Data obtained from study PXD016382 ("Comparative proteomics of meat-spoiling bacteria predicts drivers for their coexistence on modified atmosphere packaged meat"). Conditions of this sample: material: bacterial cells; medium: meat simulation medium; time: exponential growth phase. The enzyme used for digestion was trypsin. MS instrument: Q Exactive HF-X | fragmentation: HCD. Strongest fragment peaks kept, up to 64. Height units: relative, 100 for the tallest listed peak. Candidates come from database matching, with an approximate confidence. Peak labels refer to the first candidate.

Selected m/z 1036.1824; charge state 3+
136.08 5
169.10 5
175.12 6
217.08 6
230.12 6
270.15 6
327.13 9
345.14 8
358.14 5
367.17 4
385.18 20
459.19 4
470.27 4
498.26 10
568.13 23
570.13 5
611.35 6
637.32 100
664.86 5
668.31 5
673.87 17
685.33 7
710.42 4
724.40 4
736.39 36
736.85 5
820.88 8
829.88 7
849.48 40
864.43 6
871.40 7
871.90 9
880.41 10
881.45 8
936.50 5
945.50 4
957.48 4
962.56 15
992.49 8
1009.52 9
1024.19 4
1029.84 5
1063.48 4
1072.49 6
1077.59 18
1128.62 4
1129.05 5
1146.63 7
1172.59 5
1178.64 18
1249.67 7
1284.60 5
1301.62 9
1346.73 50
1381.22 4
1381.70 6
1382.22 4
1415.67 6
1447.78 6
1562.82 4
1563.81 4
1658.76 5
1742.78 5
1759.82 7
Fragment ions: {"y5": 637.32, "y12": 1346.73, "y7": 849.48, "y6": 736.39, "ADTP internal": 385.18, "y10": 1178.64, "y9": 1077.59, "y12++": 673.87, "y8": 962.56, "b17++": 880.41, "PATDI internal": 498.26, "b17-NH3++": 871.90, "b3-H2O": 327.13, "b9": 1009.52, "b11": 1301.62, "b3": 345.14, "b16-H2O++": 820.88, "b9-NH3": 992.49, "b17": 1759.82, "y11": 1249.67, "b6": 685.33, "b17-H2O++": 871.40, "b16++": 829.88, "b13": 1415.67, "TD internal": 217.08, "b2": 230.12, "TPA internal": 270.15, "b21++": 1072.49, "b8-NH3": 864.43, "y13": 1447.78, "PATDII internal": 611.35, "y1": 175.12, "PA internal": 169.10, "b17-NH3": 1742.78, "y12-H2O++": 664.86, "b10": 1172.59, "b14++": 736.85, "b6-NH3": 668.31, "imm. Y": 136.08, "precursor-H2O+++": 1029.84, "b11-NH3": 1284.60, "b22++": 1129.05, "b16": 1658.76, "y14": 1562.82, "b21-H2O++": 1063.48, "y13++": 724.40}
Peptide call: QTDPSRPVQYEGGGADTPATDIIVPMYAR at M+1
Certainty: 90%
PTMs: none
Calculated mass: 3104.4873 Da
Matched intensity: 84%
Backbone bonds with an ion: 19 of 28
Neutral mass: 3105.525 Da (M+1 peak)